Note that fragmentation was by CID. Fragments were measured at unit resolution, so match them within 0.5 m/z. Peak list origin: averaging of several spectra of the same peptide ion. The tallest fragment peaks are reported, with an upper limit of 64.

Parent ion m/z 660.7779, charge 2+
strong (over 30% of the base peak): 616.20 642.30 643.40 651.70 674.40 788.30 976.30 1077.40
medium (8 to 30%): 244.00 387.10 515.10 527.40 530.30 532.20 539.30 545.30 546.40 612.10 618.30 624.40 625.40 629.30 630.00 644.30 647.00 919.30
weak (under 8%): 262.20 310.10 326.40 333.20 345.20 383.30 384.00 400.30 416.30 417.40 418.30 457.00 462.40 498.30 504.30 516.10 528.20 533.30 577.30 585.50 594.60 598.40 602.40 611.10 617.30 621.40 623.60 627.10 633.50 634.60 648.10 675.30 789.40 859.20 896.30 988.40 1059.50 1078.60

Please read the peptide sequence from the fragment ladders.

The precursor is at m/z 660.7779, its charge is 2+, and its neutral mass is 1319.541 Da.

In the y series, reading runs from the C-terminus and begins at water plus a proton (19.018):
y2 262.20: +243.18 = a gap (could be D + K/Q, or E + N, or G + W, or R + S, in either order)
y3 333.20: +71.00 = A
y5 577.30: +244.10 = a gap (could be D + E, or F + P, or L/I + M, or M(+15.99) + P, in either order)
y6 674.40: +97.10 = P
y7 788.30: +113.90 = N
y8 919.30: +131.00 = M
y9 976.30: +57.00 = G
y10 1077.40: +101.10 = T
What remains between the final y ion and the whole peptide (MH+)? 243.15 = a gap (could be D + K/Q, or E + N, or G + W, or R + S, in either order)

b ions read from the N-terminal end; the starting point is a proton (1.007):
b2 244.00: +242.99 = a gap (could be D + K/Q, or E + N, or G + W, or R + S, in either order)
b3 345.20: +101.20 = T
b? 859.20: +514.00 = a stretch of undetermined residues
b? 988.40: +129.20 = E
The whole peptide (MH+ - H2O) lies 314.14 above the last b ion, matching a gap (could be K/Q + W, in either order)

b 859.20 plus y 577.30 differs from the neutral mass plus two protons by 114.94 = D

Reading, N- to C-terminus: <gap 242.99>TGMNPDEA<gap 243.18> (unresolved stretches are given as masses).

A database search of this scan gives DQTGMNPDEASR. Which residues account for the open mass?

- DQ: calculated 243.086, observed 242.99
- SR: calculated 243.133, observed 243.18
Total: 1319.541 Da calculated, 1319.541 Da from the precursor.

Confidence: 0.99
Identified fragments: 788.30 [y7]; 674.40 [y6]; 976.30 [y9]; 651.70 [precursor-H2O^2+]; 1077.40 [y10]; 539.30 [y10^2+]; 515.10 [b5-H2O]; 629.30 [b6-H2O]; 919.30 [y8]; 244.00 [b2]; 530.30 [y10-H2O^2+]; 333.20 [y3]; 345.20 [b3]; 1078.60 [y10 isotope]; 988.40 [b9]; 675.30 [y6 isotope]; 789.40 [y7 isotope]; 384.00 [b4-H2O]; 577.30 [y5]; 262.20 [y2]; 859.20 [b8]